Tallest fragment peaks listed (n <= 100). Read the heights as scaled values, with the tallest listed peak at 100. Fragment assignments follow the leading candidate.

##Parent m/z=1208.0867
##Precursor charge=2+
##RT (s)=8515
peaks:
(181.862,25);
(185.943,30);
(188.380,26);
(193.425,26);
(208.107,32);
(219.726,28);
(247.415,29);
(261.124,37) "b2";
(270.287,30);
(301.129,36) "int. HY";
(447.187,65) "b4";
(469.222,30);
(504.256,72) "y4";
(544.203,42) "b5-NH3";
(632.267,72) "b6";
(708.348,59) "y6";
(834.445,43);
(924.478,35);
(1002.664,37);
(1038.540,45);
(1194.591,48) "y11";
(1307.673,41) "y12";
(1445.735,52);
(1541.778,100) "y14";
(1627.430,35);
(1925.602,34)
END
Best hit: PYADNALEPHISANTIGFHYGK
Probability: 0.90
Modifications: none; Formula: C110H159N29O33; Calculated monoisotopic mass: 2414.1655 Da; Precursor error: -2.8 ppm; Share of listed intensity explained: 52%; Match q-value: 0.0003; Organism: Chlorobaculum tepidum; Precursor neutral mass: 2414.159 Da; Termini: one end was not made by the enzyme

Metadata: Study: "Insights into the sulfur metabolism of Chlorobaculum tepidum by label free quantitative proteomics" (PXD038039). Biological source: Chlorobaculum tepidum TLS. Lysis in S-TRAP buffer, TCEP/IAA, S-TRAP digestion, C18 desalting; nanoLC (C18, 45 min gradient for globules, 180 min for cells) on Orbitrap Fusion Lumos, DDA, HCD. Recorded for this sample: material: whole cell lysate; time: 40 hours post incubation. Proteins were digested with trypsin. Peptide fragmentation: HCD.